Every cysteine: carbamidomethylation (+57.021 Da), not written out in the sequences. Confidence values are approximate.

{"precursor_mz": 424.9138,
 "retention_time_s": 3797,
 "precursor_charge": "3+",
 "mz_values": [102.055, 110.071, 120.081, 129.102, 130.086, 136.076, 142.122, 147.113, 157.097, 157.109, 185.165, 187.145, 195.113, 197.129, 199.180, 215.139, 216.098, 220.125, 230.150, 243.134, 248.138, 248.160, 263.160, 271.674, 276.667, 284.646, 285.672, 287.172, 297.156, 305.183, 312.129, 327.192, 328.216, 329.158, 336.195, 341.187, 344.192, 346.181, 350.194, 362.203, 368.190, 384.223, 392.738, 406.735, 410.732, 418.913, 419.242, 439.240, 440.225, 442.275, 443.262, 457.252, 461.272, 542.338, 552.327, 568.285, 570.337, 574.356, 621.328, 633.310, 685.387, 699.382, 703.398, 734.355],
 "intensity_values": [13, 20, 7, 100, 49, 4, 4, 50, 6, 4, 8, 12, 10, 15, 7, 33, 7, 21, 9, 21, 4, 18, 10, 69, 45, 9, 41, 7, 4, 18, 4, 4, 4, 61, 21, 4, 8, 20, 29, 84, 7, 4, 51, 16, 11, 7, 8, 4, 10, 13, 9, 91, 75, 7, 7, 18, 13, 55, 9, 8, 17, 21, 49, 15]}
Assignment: RGDKIEIVGGTK
Confidence: very strong, 99%
Alternative assignments: none close
Formula: C54H97N17O18 | Calculated mass: 1271.7197 Da | Precursor error: -0.1 ppm | Neutral mass: 1271.720 Da
Matched peaks:
* 129.10 = y1-H2O
* 457.25 = b4
* 362.20 = y4
* 461.27 = y5
* 329.16 = b3
* 574.36 = y6
* 147.11 = y1
* 703.40 = y7
* 130.09 = y1-NH3
* 276.67 = b5-H2O^2
* 285.67 = b5^2
* 215.14 = internal IE-CO
* 350.19 = b6^2
* 243.13 = internal IE
* 220.13 = b4-H2O^2
* 699.38 = b6
* 248.16 = y2
* 305.18 = y3
* 685.39 = y7-H2O
* 406.74 = b7^2
* 570.34 = b5
* 102.06 = E immonium
* 440.23 = b4-NH3
* 443.26 = y5-H2O
* 230.15 = y2-H2O
* 419.24 = precursor-NH3^3
* 344.19 = y4-H2O
* 542.34 = a5
* 216.10 = internal GGT
* 552.33 = b5-H2O
* 287.17 = y3-H2O
* 418.91 = precursor-H2O^3
* 157.10 = internal VG
* 341.19 = b6-H2O^2
* 439.24 = b4-H2O
* 312.13 = b3-NH3

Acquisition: The sample derives from Caenorhabditis elegans. Sample details: material: whole animals, neuronal proteins labelled by TurboID; genotype: pan-neuronal pkc-1(A160E) gain of function; pan-neuronal TurboID; time: young adult; extract: streptavidin-enriched proteins, total peptides. Cleaved with trypsin. Acquired on Q Exactive HF with HCD.